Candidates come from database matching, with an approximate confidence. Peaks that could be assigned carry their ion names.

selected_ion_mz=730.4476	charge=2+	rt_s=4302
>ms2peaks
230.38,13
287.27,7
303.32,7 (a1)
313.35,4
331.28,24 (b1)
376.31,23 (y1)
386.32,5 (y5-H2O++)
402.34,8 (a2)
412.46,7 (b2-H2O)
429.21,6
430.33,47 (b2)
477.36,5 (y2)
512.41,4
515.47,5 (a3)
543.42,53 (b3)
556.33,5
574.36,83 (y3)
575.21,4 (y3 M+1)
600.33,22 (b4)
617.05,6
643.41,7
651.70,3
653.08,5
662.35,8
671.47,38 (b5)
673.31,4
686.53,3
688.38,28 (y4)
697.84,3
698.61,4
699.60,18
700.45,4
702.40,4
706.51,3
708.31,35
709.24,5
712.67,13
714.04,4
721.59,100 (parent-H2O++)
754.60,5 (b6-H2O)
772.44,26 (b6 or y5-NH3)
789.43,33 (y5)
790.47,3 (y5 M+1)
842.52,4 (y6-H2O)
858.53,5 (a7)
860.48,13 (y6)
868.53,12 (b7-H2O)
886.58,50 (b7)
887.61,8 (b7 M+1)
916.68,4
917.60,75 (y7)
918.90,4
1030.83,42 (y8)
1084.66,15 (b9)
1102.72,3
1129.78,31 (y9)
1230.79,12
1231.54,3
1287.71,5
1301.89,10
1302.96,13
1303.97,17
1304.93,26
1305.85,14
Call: [TMT6plex]-TVIGATNPTK[TMT6plex], 0.99
Molecular formula: C59[13C]8H116N14[15N]2O19
Calculated monoisotopic mass: 1458.8812 Da
Precursor mass error: -0.4 ppm
Intensity explained: 74%
Neutral mass: 1458.881 Da

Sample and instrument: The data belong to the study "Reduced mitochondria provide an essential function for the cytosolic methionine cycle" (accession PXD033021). Sample origin: Paratrimastix pyriformis. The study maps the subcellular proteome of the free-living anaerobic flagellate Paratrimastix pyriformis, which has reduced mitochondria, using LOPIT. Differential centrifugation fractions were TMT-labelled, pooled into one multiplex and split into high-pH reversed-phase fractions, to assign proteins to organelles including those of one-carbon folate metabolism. Conditions of this sample: material: cells; tmt channels: differential centrifugation subcellular fractions (LOPIT). Cleavage enzyme: trypsin. Acquisition details: instrument Orbitrap Fusion, fragmentation CID. Low-resolution MS/MS; allow 0.5 m/z on fragment masses.